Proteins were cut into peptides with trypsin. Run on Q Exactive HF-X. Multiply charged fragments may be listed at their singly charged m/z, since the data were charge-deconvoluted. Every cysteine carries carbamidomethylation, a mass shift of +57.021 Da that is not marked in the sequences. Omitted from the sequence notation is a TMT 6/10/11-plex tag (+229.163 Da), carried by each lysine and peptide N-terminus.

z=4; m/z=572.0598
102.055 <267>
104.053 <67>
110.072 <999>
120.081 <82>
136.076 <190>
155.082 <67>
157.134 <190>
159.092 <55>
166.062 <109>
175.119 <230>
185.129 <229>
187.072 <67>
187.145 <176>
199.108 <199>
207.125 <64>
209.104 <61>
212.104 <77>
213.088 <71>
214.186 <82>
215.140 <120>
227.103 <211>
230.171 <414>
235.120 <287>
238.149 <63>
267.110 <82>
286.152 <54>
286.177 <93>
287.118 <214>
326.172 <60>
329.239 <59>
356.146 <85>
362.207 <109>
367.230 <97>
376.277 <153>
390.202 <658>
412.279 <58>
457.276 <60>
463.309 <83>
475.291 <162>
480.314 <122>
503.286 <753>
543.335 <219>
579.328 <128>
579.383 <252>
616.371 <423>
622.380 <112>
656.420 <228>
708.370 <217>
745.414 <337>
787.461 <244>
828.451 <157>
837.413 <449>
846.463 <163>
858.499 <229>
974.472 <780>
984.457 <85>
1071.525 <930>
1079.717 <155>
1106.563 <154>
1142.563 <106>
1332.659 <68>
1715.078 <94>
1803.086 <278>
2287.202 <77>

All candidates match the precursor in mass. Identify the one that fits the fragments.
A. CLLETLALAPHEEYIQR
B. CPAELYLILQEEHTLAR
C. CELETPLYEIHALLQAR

Candidate A: CLLETLALAPHEEYIQR. The matched b and y ions number 12 for A, 2 for B and 2 for C.

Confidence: high
Identified fragments: 110.072: imm(H) | 1071.525: y8+ | 974.472: y7+ | 503.286: b2+ | 390.202: b1+ | 837.413: y6+ | 616.371: b3+ | 230.171: tag ion | 745.414: b4+ | 235.120: internal PH | 102.055: imm(E) | 175.119: y1+ | 185.129: internal LA | 708.370: y5+ | 136.076: imm(Y) | 157.134: internal LA-CO | 187.145: internal TL-CO | 846.463: b5+ | 475.291: a2+ | 828.451: b5-H2O+ | 579.328: y4+ | 215.140: internal TL | 362.207: a1+ | 1142.563: y9+ | 286.177: internal TLA | 267.110: internal HE | 207.125: internal PH-CO | 286.152: y2-NH3+